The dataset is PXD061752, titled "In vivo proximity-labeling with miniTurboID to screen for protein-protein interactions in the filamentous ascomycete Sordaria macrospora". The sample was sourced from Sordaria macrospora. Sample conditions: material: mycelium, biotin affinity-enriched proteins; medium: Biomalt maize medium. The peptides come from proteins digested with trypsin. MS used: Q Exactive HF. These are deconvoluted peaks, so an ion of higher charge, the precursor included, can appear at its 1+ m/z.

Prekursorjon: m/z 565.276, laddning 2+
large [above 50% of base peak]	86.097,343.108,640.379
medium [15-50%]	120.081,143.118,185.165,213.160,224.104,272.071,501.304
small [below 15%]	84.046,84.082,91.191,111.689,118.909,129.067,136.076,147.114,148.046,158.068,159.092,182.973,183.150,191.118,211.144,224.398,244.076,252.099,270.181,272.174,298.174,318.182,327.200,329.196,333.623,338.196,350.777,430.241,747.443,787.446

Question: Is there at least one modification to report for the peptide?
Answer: Yep: cyclisation to pyroglutamate on the N-terminus and carbamidomethylation on C2.

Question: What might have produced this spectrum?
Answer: [-17.0265]-QC[+57.0215]AFPLTGPR [99%]

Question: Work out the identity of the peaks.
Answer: y6 at 640.379, imm(L/I) at 86.097, b3 at 343.108, imm(F) at 120.081, b2 at 272.071, y4 at 430.241, y3 at 329.196, internal PL-28 at 183.150, internal PL at 211.144, y7 at 787.446, a2 at 244.076, a1 at 84.046, y2 at 272.174